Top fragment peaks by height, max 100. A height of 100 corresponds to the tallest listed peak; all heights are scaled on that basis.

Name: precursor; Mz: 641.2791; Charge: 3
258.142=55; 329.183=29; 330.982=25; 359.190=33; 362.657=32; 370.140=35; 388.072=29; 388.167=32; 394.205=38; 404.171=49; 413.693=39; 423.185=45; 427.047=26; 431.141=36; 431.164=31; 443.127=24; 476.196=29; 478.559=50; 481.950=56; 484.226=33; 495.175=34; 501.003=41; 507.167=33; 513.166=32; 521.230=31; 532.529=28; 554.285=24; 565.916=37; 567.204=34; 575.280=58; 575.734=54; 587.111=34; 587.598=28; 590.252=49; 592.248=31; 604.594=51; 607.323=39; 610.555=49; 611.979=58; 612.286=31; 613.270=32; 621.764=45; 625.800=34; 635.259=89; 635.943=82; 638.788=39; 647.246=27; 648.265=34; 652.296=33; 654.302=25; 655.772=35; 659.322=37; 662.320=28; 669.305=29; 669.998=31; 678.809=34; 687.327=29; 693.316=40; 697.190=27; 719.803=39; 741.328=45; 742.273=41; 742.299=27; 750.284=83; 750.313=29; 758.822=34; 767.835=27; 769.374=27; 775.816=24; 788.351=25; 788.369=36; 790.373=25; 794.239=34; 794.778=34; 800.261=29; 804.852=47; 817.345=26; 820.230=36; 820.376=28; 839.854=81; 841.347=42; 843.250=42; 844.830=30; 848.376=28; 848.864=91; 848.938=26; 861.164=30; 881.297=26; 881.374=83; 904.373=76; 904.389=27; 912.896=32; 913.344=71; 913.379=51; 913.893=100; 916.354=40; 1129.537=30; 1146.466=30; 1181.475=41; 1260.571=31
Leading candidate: PESGLQEHYSNLC(+57.02)MEK - 0.50 or PESGIQEHYSNLC(+57.02)MEK - 0.50
Leucine and isoleucine cannot be told apart here.
Observed mass: 1920.815 Da
Fragment annotation (top candidate): {"y7": 881.374, "y14-NH3(2+)": 839.854, "y2-H2O": 258.142, "y13(2+)": 804.852, "b11(2+)": 621.764, "b7": 741.328, "y9": 1181.475, "y11(2+)": 719.803, "y14(3+)": 565.916, "y10(2+)": 655.772, "b5": 484.226, "y15(2+)": 912.896, "b9(2+)": 521.230, "b6": 612.286, "b12-H2O(2+)": 669.305, "y14(2+)": 848.376, "y10-NH3(2+)": 647.246, "y12-NH3(2+)": 767.835, "y15-NH3(2+)": 904.389}

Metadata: Sample conditions: organism: Macaca fascicularis; material: sperm. Digestion of the proteins employed trypsin. Spectra were acquired on timsTOF Pro.